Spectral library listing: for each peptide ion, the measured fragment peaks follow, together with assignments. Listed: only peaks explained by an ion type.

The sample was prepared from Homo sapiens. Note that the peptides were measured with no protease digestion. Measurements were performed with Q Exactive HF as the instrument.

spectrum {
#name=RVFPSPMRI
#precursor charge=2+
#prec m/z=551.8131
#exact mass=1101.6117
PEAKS
86.097;934 immonium L/I
120.081;725 immonium F
132.102;114 y1
239.150;66 b2-NH3
271.177;75 y2-NH3
403.244;89 b3
543.302;71 p-NH3++
570.304;95 b5-NH3
587.329;201 b5
700.381;122 y6
815.425;115 b7
847.452;129 y7
946.515;183 y8
1102.620;999 p
}
Match probability: 99%

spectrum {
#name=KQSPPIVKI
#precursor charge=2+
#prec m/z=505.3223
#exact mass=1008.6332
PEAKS
70.066;999 immonium P
72.081;481 immonium V
84.045;132 immonium Q-NH3
84.081;740 immonium K-NH3
86.097;610 immonium L/I
101.071;89 immonium Q
132.102;85 y1
240.134;62 b2-NH3
260.197;283 y2
308.197;50 internal-PPI
395.229;64 internal-SPPI
407.265;106 internal-PPIV
496.807;204 p-NH3++
651.378;127 b6
666.456;83 y6
750.449;181 b7
753.486;73 y7
}
Match probability: 95%

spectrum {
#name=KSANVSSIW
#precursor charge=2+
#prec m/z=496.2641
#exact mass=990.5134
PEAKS
72.082;249 immonium V
84.082;293 immonium K-NH3
86.097;999 immonium L/I
159.092;226 immonium W
205.098;957 y1
269.161;43 b3-H2O
270.145;32 b3-NH3
318.182;61 y2
372.189;71 internal-SANV
401.215;33 b4
500.284;115 b5
656.336;58 b7-H2O
674.348;125 b7
769.418;59 b8-H2O
787.434;263 b8
}
Match probability: 99%

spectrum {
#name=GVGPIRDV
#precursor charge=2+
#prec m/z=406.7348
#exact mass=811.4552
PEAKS
72.082;228 immonium V
86.097;437 immonium L/I
118.087;19 y1
127.087;138 internal-GP-CO
129.103;999 a2
155.082;107 internal-GP
157.097;235 b2
214.119;42 b3
348.196;18 b7++
389.214;111 y3
424.267;32 internal-GPIR
502.299;186 y4
599.352;186 y5
656.373;352 y6
}
Match probability: 95%

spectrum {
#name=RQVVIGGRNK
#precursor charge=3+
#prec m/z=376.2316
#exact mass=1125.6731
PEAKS
84.045;40 immonium Q-NH3
84.081;645 immonium K-NH3
86.097;999 immonium L/I
129.103;562 y1-H2O
130.086;322 y1-NH3
147.113;253 y1
271.152;39 internal-RN
285.167;176 b2
356.241;148 a3
384.235;777 b3
455.308;222 a4
474.280;37 y4
483.304;704 b4
514.272;61 y5-NH3
531.300;871 y5
644.385;534 y6
}
Match probability: 99%

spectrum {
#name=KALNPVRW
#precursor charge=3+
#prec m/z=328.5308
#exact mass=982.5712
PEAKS
70.066;999 immonium P
72.082;193 immonium V
86.097;512 immonium L/I
87.056;149 immonium N
159.092;69 immonium W
183.113;80 b2-NH3
200.140;73 b2
295.213;45 b3-H2O
296.196;37 b3-NH3
313.224;118 b3
344.173;36 y2-NH3
361.199;329 y2
410.241;121 b4-NH3
427.266;54 b4
460.268;359 y3
557.321;328 y4
}
Match probability: 99%